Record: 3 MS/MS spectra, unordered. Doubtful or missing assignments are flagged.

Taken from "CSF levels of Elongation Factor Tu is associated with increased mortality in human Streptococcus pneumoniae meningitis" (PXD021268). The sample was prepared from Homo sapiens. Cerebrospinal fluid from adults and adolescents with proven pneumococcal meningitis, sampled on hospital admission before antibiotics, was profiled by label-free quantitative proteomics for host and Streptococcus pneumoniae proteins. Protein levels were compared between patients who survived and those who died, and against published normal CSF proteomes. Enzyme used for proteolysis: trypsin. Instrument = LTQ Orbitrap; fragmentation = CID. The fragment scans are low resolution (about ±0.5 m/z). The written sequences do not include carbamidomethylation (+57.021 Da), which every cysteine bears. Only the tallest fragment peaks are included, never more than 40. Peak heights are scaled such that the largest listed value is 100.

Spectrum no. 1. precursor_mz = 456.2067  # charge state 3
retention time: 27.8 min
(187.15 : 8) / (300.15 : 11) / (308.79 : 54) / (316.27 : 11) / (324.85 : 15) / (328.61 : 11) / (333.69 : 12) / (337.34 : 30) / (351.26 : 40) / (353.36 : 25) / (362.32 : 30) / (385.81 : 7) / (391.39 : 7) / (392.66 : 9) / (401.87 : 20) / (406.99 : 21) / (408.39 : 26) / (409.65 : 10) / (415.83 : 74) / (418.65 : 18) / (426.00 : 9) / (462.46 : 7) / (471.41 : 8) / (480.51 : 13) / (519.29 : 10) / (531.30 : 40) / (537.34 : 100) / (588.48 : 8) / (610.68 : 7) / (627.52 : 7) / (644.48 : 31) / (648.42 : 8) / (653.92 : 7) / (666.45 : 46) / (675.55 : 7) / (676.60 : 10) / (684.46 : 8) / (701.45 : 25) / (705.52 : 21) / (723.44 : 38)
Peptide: KYVFYEQDM(ox)K (confidence 95%)
Elemental formula: C63H91N13O19S
Calculated mass: 1365.6275 Da
Matched intensity: 30%
Neutral mass: 1365.598 Da
Identified fragments:
324.85,y5-H2O^2
333.69,y5^2
351.26,b5^2
391.39,b3
519.29,y4-H2O
537.34,y4
666.45,y5
701.45,b5

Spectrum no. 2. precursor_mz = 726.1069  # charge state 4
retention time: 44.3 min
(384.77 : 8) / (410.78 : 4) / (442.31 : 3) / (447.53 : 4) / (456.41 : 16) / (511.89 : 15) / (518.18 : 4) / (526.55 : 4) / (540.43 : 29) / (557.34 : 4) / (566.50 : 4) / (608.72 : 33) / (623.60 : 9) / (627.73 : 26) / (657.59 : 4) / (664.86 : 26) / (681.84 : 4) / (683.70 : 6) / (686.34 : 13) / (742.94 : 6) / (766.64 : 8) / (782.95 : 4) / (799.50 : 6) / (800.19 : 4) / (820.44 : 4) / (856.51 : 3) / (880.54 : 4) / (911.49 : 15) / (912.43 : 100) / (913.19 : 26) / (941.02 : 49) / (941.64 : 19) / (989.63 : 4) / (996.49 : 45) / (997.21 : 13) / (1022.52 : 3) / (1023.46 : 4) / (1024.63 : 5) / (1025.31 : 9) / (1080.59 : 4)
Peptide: RCSQDCGTGGPSTLQYRLLPLPLGVR (confidence 35%)
Neutral mass: 2900.398 Da
Identified fragments:
511.89,b9^2
540.43,b10^2
608.72,y16^3
627.73,y17^3
912.43,y16^2
941.02,y17^2
1022.52,b9

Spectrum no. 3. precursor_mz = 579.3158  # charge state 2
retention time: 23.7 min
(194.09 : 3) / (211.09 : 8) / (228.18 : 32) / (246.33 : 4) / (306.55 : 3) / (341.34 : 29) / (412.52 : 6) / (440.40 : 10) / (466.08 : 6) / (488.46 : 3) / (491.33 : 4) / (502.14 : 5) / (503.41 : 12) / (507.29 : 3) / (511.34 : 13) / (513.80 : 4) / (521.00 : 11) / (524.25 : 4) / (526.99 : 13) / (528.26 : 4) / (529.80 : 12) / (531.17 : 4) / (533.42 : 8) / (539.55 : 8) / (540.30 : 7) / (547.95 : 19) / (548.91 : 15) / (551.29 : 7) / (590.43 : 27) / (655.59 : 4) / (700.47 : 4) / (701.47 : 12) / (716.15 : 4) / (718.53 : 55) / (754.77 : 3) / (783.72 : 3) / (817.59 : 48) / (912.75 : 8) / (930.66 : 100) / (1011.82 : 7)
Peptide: VKFKSQQHR (confidence 99%)
Elemental formula: C51H84N18O13
Calculated mass: 1156.6465 Da
Matched intensity: 55%
Neutral mass: 1156.617 Da
Identified fragments:
211.09,b2-NH3
228.18,b2
440.40,y3
503.41,b4
521.00,y8-H2O^2
529.80,y8^2
551.29,y4-NH3
590.43,b5
700.47,b6-H2O
701.47,b6-NH3
718.53,b6
930.66,y7